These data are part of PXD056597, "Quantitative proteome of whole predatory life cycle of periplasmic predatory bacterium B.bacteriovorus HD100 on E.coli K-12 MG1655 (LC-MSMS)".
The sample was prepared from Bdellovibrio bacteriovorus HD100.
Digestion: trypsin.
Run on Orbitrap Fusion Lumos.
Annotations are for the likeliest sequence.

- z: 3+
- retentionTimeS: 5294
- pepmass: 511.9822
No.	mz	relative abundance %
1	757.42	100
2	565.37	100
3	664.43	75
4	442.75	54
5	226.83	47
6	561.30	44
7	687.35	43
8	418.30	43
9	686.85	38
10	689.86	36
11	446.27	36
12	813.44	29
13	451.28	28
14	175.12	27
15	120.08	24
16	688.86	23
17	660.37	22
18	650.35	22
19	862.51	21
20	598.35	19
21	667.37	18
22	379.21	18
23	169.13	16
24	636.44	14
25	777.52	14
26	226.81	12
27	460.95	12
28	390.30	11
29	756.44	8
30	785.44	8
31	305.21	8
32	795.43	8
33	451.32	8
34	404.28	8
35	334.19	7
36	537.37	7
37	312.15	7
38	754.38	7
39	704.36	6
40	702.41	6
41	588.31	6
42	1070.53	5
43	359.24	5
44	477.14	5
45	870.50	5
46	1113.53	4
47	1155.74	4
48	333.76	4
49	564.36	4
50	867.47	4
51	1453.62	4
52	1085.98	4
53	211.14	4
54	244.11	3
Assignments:
757.42,y7
565.37,b2
664.43,b3
561.30,y5
418.30,b1
446.27,y4
175.12,y1
120.08,Imm-F
660.37,y6
379.21,y7²⁺
636.44,a3
777.52,b4
390.30,a1
305.21,tag ion
537.37,a2
312.15,int(PVD)
359.24,y3
870.50,y8
211.14,int(LP)
Possible identities:
1) [TMTpro]-IFVLPVDSALR (99%)
Mods: a TMTpro tag on the N-terminus
Intensity explained: 51%
Cleavages seen: 9 of 10
Organism: Bdellovibrio bacteriovorus
Order not fixed by the main ion series: A9-L10